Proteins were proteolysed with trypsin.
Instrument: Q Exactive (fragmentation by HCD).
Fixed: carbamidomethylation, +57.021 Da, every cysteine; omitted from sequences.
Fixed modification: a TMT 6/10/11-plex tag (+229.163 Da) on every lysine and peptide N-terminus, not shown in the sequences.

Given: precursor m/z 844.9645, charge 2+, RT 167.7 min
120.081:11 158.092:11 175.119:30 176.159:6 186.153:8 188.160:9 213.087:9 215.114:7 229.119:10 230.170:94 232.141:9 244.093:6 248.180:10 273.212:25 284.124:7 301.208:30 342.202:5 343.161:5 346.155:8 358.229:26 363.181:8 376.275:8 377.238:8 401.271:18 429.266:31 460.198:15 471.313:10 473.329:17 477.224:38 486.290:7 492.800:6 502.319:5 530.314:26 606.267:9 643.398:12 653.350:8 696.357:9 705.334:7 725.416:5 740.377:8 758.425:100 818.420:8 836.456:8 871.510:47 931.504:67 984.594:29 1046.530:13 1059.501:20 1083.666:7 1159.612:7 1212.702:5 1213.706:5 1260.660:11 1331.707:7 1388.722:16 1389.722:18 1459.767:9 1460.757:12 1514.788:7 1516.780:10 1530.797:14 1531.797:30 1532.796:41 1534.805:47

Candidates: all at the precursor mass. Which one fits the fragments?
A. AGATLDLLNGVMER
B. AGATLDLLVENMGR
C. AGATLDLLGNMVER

Answer: B, AGATLDLLVENMGR. Matched b and y fragment ions: 18 for A, 23 for B and 18 for C.

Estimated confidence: 0.99
Peak labels:
mz,ion
175.119,y1
232.141,y2
363.181,y3
477.224,y4
606.267,y5
705.334,y6
818.420,y7
931.504,y8
1046.530,y9
1159.612,y10
1260.660,y11
1331.707,y12
1388.722,y13
301.208,b1
358.229,b2
429.266,b3
530.314,b4
643.398,b5
758.425,b6
871.510,b7
984.594,b8
1083.666,b9
1212.702,b10
158.092,y1-NH3
215.114,y2-NH3
346.155,y3-NH3
460.198,y4-NH3
273.212,a1
401.271,a3
502.319,a4
836.456,precursor-NH3++
229.119,int LD
244.093,int EN
342.202,int LDL
343.161,int VEN
230.170,cleaved tag
1213.706,b10 M+1
1389.722,y13 M+1